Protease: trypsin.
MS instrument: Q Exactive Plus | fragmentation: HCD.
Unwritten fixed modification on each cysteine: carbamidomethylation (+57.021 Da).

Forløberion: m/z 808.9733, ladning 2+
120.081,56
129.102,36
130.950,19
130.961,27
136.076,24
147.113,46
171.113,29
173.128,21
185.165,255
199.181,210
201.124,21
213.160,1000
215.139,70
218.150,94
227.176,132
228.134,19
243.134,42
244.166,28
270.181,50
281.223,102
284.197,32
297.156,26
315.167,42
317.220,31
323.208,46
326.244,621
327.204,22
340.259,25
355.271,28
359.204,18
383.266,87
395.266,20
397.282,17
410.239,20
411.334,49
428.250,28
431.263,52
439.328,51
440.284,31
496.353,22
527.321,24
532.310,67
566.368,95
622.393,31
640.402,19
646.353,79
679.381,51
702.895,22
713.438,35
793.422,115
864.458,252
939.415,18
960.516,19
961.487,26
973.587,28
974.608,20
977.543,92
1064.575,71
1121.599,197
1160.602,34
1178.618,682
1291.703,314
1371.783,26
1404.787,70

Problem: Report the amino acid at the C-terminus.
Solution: K, that is, lysine.

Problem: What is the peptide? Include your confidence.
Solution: VLIIGGSIANFTNVAK
Confidence: 0.99

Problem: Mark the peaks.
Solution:
| m/z | ion |
|---|---|
| 213.160 | b2 |
| 1178.618 | y12 |
| 326.244 | b3 |
| 1291.703 | y13 |
| 185.165 | a2 |
| 864.458 | y8 |
| 199.181 | int LI-CO |
| 1121.599 | y11 |
| 227.176 | int LI |
| 793.422 | y7 |
| 218.150 | y2 |
| 977.543 | y9 |
| 646.353 | y13²⁺ |
| 1064.575 | y10 |
| 1404.787 | y14 |
| 532.310 | y5 |
| 120.081 | F immonium |
| 431.263 | y4 |
| 679.381 | y6 |
| 439.328 | b4 |
| 411.334 | a4 |
| 147.113 | y1 |
| 315.167 | int TNV |
| 129.102 | y1-H2O |
| 1160.602 | y12-H2O |
| 284.197 | int IIG |
| 317.220 | y3 |
| 622.393 | b7-H2O |
| 171.113 | int IG |
| 297.156 | int TNV-H2O |
| 340.259 | int LII |
| 496.353 | b5 |
| 702.895 | y14²⁺ |
| 201.124 | y2-NH3 |
| 228.134 | int IGG |
| 640.402 | b7 |
| 960.516 | y9-NH3 |
| 397.282 | int LIIG |

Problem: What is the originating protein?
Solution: ATP-citrate synthase (acly-2, A8X940, Caenorhabditis briggsae), residues 355 to 370; it is shared, with other genes numbering 5.

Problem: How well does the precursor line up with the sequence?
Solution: Calculated m/z 808.9721 implies an error of +1.4 ppm.

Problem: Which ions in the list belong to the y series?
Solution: y1, y2, y3, y4, y5, y6, y7, y8, y9, y10, y11, y12, y13 and y14.